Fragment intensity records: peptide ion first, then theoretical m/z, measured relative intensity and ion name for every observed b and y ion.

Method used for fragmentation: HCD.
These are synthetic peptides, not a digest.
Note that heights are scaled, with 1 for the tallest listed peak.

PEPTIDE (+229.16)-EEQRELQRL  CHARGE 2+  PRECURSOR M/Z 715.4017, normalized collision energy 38
[
649.854/1.00 b8^2
471.778/0.31 y7^2
488.255/0.31 b2
536.299/0.31 y8^2
359.213/0.22 b1
529.346/0.22 y4
416.262/0.14 y3
571.804/0.14 b7^2
1142.600/0.11 b7
288.203/0.08 y2
616.314/0.08 b3
772.415/0.08 b4
901.458/0.08 b5
942.548/0.08 y7
451.232/0.06 b5^2
386.711/0.03 b4^2
507.775/0.03 b6^2
1071.591/0.03 y8
]

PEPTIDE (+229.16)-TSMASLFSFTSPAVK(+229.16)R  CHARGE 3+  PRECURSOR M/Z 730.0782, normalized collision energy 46
[
707.360/1.00 b5
620.328/0.66 b4
549.290/0.49 b3
418.250/0.38 b2
820.444/0.38 b6
175.119/0.37 y1
331.218/0.22 b1
799.535/0.20 y5
886.567/0.11 y6
987.615/0.11 y7
967.512/0.10 b7
1221.715/0.10 y9
1368.784/0.07 y10
400.271/0.06 y5^2
1054.544/0.06 b8
532.377/0.05 y2
1134.683/0.05 y8
443.787/0.04 y6^2
494.311/0.03 y7^2
611.361/0.03 y9^2
702.482/0.03 y4
316.226/0.02 y3^2
631.445/0.02 y3
684.896/0.02 y10^2
1481.868/0.02 y11
1568.900/0.02 y12
567.845/0.01 y8^2
1639.937/0.01 y13
]

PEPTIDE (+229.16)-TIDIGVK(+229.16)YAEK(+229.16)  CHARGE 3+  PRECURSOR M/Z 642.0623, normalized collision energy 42
[
559.329/1.00 b3
376.276/0.69 y1
331.218/0.39 b1
683.429/0.38 y8^2
739.419/0.29 y4
576.355/0.27 y3
729.434/0.23 b5
505.318/0.20 y2
444.302/0.17 b2
593.384/0.16 b7^2
828.503/0.16 b6
548.842/0.15 y5^2
672.413/0.14 b4
1096.677/0.14 y5
626.887/0.12 y7^2
740.942/0.12 y9^2
674.916/0.09 b8^2
710.434/0.09 b9^2
774.956/0.08 b10^2
797.484/0.08 y10^2
598.376/0.07 y6^2
1252.767/0.05 y7
]

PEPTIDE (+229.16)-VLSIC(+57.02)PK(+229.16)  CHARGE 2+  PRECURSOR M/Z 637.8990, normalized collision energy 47
[
329.239/1.00 b1
473.328/0.94 y2
529.355/0.67 b3
442.323/0.52 b2
376.276/0.42 y1
633.359/0.20 y3
642.439/0.10 b4
802.469/0.05 b5
746.443/0.04 y4
833.475/0.04 y5
946.559/0.03 y6
]

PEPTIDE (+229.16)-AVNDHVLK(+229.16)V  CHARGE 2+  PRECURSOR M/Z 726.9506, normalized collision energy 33
[
668.411/1.00 b8^2
629.346/0.79 b4
824.556/0.58 y5
475.344/0.36 y2
588.428/0.36 y3
865.473/0.24 b6
301.207/0.21 b1
766.405/0.21 b5
978.557/0.21 b7
1053.625/0.18 y7
400.276/0.15 b2
687.497/0.15 y4
514.319/0.09 b3
1152.694/0.09 y8
]

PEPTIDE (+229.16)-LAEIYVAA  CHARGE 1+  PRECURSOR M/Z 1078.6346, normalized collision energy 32
[
543.334/1.00 b3
819.481/0.77 b5
656.418/0.75 b4
918.550/0.37 b6
343.254/0.22 b1
414.291/0.22 b2
989.587/0.18 b7
]

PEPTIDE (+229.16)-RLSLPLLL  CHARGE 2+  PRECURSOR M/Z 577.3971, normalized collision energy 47
[
398.766/1.00 b5^2
699.471/0.55 b4
586.387/0.50 b3
386.271/0.47 b1
655.439/0.37 y6
245.186/0.34 y2
350.239/0.32 b4^2
132.102/0.29 y1
455.323/0.21 y4
499.355/0.16 b2
796.524/0.16 b5
909.608/0.11 b6
]

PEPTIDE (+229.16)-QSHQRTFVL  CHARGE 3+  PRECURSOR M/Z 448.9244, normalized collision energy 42
[
433.743/1.00 b5^2
358.229/0.91 b1
120.081/0.85 immonium F
445.261/0.80 b2
132.102/0.57 y1
484.267/0.51 b6^2
582.320/0.49 b3
355.693/0.30 b4^2
291.664/0.20 b3^2
557.801/0.19 b7^2
710.378/0.14 b4
231.170/0.13 y2
763.446/0.09 y6
635.388/0.06 y5
]

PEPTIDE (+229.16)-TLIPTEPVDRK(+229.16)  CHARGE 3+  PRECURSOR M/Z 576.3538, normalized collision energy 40
[
557.386/1.00 b3
444.302/0.91 b2
422.266/0.82 y5^2
1170.668/0.61 y8
585.838/0.50 y8^2
266.692/0.46 y2^2
331.218/0.39 b1
376.276/0.24 y1
843.525/0.20 y5
532.377/0.16 y2
884.529/0.16 b6
642.380/0.11 y9^2
755.486/0.09 b5
1073.615/0.06 y7
698.922/0.05 y10^2
972.568/0.03 y6
1195.677/0.03 b9
1283.752/0.03 y9
324.206/0.02 y3^2
373.740/0.02 y4^2
486.787/0.02 y6^2
537.311/0.02 y7^2
647.404/0.02 y3
676.393/0.02 b10^2
746.472/0.01 y4
]

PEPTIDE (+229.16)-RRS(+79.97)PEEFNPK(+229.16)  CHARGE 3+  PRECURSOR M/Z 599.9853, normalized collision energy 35
[
473.328/1.00 y2
376.276/0.24 y1
734.440/0.20 y4
587.371/0.19 y3
271.690/0.16 b2^2
532.758/0.15 b6^2
663.314/0.14 b8^2
468.237/0.12 b5^2
1089.578/0.12 y7
863.482/0.11 y5
237.168/0.10 y2^2
386.271/0.09 b1
545.293/0.09 y7^2
709.371/0.03 b3
]

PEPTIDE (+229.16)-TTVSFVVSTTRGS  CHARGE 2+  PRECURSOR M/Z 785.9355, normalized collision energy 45
[
618.366/1.00 b4
765.434/0.91 b5
432.266/0.75 b2
331.218/0.73 b1
531.334/0.46 b3
864.503/0.45 b6
319.172/0.18 y3
420.220/0.17 y4
608.300/0.15 y6
521.268/0.14 y5
707.368/0.11 y7
1040.537/0.10 y10
963.571/0.09 b7
806.437/0.08 y8
953.505/0.08 y9
1240.653/0.06 y12
1139.605/0.05 y11
163.071/0.03 y2
106.050/0.02 y1
]

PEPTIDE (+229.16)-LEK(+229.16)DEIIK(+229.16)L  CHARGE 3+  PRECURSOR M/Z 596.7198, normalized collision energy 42
[
537.316/1.00 b5^2
472.794/0.97 b4^2
489.360/0.54 y2
593.858/0.53 b6^2
602.444/0.33 y3
472.297/0.32 b2
650.400/0.32 b7^2
343.254/0.29 b1
723.453/0.26 y8^2
844.570/0.25 y5
658.931/0.19 y7^2
715.528/0.17 y4
1073.624/0.16 b5
1186.708/0.10 b6
944.582/0.09 b4
959.597/0.09 y6
415.281/0.08 b3^2
1299.792/0.06 b7
]

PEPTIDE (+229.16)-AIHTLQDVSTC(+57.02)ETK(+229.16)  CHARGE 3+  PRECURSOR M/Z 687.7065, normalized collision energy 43
[
414.291/1.00 b2
326.703/0.92 b4^2
276.179/0.77 b3^2
551.350/0.57 b3
376.276/0.56 y1
477.323/0.54 y2
504.787/0.48 b7^2
301.207/0.47 b1
606.366/0.29 y3
652.398/0.24 b4
766.397/0.23 y4
954.476/0.19 y6
447.274/0.14 b6^2
383.245/0.13 b5^2
867.444/0.13 y5
765.482/0.08 b5
1008.568/0.05 b7
1053.545/0.03 y7
1168.572/0.03 y8
554.322/0.01 b8^2
]

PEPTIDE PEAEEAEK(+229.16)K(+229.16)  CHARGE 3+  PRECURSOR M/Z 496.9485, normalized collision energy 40
[
631.871/1.00 y7^2
227.103/0.74 b2
696.393/0.58 y8^2
467.310/0.52 y4^2
531.832/0.40 y5^2
376.276/0.38 y1
596.353/0.36 y6^2
367.270/0.30 y2^2
298.140/0.25 b3
431.792/0.18 y3^2
862.576/0.06 y3
933.613/0.05 y4
]